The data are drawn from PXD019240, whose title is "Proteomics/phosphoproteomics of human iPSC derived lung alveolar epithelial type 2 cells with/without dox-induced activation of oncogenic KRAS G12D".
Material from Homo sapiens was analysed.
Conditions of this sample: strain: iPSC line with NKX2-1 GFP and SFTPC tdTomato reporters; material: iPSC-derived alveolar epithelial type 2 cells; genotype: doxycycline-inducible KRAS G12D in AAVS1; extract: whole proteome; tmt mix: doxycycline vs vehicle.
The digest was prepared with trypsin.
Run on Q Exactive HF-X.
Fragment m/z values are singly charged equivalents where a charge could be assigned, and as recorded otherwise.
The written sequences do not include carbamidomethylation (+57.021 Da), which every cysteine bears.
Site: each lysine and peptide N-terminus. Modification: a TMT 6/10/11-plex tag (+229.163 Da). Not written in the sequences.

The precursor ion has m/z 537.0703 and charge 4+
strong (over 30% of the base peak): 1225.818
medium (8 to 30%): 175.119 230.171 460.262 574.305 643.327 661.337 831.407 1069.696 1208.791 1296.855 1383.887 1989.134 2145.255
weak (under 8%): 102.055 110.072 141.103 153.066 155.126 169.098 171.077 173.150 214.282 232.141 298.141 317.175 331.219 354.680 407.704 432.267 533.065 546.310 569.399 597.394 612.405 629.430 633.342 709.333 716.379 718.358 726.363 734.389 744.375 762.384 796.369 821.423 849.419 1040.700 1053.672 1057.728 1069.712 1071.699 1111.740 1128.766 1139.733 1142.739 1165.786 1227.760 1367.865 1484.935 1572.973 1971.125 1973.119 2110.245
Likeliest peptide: TENSTSAPAAKPKR
Posterior probability: 99%
Other candidates: -
Elemental formula: C84[13C]12H164N23[15N]3O28
Matched intensity: 76%
Precursor neutral mass: 2144.252 Da
Fragment annotation: [(102.055, "immonium E"), (141.103, "internal AP-CO"), (169.098, "internal AP"), (175.119, "y1"), (230.171, "whole tag"), (331.219, "b1"), (432.267, "a2"), (460.262, "b2"), (546.310, "a3"), (574.305, "b3"), (597.394, "internal PAAK"), (612.405, "y3-NH3"), (629.430, "y3"), (633.342, "a4"), (643.327, "b4-H2O"), (661.337, "b4"), (734.389, "a5"), (744.375, "b5-H2O"), (762.384, "b5"), (821.423, "a6"), (831.407, "b6-H2O"), (849.419, "b6"), (1040.700, "y5-NH3"), (1057.728, "y5"), (1111.740, "y6-NH3"), (1128.766, "y6"), (1208.791, "y7-NH3"), (1225.818, "y7"), (1296.855, "y8"), (1383.887, "y9"), (1484.935, "y10"), (2145.255, "precursor")]